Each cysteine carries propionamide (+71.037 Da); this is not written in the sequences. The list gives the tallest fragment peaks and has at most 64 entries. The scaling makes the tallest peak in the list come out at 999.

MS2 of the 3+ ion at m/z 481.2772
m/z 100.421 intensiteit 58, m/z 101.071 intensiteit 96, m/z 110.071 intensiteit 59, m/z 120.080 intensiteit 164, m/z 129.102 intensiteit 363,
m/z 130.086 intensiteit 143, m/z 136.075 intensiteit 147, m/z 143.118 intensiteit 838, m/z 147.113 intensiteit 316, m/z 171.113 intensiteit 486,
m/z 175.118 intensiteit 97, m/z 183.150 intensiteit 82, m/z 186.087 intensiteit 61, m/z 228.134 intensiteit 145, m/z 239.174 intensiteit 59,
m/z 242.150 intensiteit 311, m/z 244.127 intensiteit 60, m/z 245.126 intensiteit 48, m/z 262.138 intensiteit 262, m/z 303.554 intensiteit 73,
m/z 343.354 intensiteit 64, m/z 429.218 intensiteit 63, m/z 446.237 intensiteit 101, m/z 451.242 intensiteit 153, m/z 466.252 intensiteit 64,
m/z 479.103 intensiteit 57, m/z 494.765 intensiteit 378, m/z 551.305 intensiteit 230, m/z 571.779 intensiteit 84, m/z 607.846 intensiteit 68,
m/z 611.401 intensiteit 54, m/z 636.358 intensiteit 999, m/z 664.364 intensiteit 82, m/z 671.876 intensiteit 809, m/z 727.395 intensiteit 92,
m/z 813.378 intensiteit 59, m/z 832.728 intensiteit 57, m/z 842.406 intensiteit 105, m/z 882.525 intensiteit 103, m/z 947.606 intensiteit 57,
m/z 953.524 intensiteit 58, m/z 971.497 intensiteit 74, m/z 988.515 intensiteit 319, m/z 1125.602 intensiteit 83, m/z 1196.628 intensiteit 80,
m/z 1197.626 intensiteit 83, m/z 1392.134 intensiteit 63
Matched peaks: 147.113 y1, 262.138 y2, 446.237 y7 2+, 988.515 y8, 494.765 y8 2+, 551.305 y9 2+, 607.846 y10 2+, 636.358 y11 2+, 671.876 y12 2+, 171.113 b2, 228.134 b3, 129.102 y1-H2O, 130.086 y1-NH3, 244.127 y2-H2O, 971.497 y8-NH3, 143.118 a2, 242.150 internal AGL, 101.071 imm Q, 120.080 imm F
Top hit: VAGLLPRPTFQDK [99%]
Mods: none | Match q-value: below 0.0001 | Protein's organism: Bos taurus | Measured neutral mass: 1440.810 Da | Residues the ladder does not order: R7-Q11

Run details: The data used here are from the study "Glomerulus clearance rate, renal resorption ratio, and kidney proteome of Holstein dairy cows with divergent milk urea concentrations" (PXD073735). Sample from Bos taurus. Experimental condition: strain: German Holstein; material: kidney cortex and medulla; medium: total mixed ration, 15% crude protein. The proteins had been digested by trypsin. Acquisition instrument: Q Exactive HF.